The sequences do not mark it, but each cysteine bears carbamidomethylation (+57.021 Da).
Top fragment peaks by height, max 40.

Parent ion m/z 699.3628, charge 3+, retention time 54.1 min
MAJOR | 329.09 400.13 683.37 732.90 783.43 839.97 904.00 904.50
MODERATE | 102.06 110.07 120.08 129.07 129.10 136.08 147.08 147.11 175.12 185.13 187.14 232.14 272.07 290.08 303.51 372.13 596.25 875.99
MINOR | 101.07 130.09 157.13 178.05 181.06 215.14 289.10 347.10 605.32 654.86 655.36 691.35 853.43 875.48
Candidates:
#1 ECGALTVGVVTRPFTFEGR (very high, 99%)
Modifications: only the fixed ones
Share of listed intensity explained: 82%
Observed mass: 2095.067 Da
Assignments: 101.07 is internal-GA-CO, 102.06 is a1, 120.08 is imm(F), 129.07 is internal-GA, 157.13 is internal-AL-CO, 175.12 is y1, 185.13 is internal-AL, 187.14 is internal-LT-CO, 215.14 is internal-LT, 232.14 is y2, 272.07 is b2-H2O, 289.10 is internal-CGA, 290.08 is b2, 329.09 is b3-H2O, 347.10 is b3, 400.13 is b4-H2O, 605.32 is y10 2+, 654.86 is y11 2+, 655.36 is y11 2+ 13C, 683.37 is y12 2+, 732.90 is y13 2+, 783.43 is y14 2+, 839.97 is y15 2+, 875.48 is y16 2+, 875.99 is y16 2+ 13C, 904.00 is y17 2+, 904.50 is y17 2+ 13C

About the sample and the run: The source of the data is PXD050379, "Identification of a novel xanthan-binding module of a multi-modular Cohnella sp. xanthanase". The sample is from Cohnella sp. Conditions of this sample: strain: 56 VKM B-36720; genome: JAZDQE000000000; material: culture supernatant (secretome); extract: in-gel tryptic digest. The peptides result from digestion with trypsin. Instrument: Q Exactive HF, HCD.